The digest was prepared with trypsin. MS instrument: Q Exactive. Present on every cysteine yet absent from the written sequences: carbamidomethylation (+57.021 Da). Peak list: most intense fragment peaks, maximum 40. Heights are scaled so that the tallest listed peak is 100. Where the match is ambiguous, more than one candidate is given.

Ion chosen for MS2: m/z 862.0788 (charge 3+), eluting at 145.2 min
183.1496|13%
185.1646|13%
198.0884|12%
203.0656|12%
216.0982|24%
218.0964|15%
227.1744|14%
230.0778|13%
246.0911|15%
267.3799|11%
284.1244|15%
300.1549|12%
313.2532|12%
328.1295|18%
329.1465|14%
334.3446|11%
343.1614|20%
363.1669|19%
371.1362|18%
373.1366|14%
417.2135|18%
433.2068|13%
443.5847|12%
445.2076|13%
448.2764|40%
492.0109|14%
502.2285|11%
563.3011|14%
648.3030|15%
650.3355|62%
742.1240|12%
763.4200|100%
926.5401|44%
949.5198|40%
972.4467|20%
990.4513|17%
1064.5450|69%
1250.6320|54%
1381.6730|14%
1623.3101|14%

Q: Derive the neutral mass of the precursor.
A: Result 2583.215 Da; calc: (m/z − 1.00728) × 3.

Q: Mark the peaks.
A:
448.2764,y4
563.3011,y5 +D
650.3355,y6 +S
763.4200,y7 +L
949.5198,y9 +SV
1064.5450,y10 +D
1250.6320,y11 +W
1381.6730,y12 +M
216.0982,b2 +QS
363.1669,b3 +F
648.3030,b6 +VGE
990.4513,b9 +IND
198.0884,b2-H2O
445.2076,b4-NH3
502.2285,b5-NH3
972.4467,b9-H2O
203.0656,internal-DS
218.0964,internal-NM-CO
230.0778,internal-ND
246.0911,internal-NM
300.1549,internal-GEI
329.1465,internal-NDV
343.1614,internal-IND
433.2068,internal-FVGE

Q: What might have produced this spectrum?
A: {"QSFVGEINDVNMWDSVLSDSTIK": "99%"}

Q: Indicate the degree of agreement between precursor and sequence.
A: The calculated value is m/z 862.0794, and the resulting error is -0.7 ppm.

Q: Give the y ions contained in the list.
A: y4, y5, y6, y7, y9, y10, y11 and y12.

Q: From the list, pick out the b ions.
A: b2, b3, b6 and b9.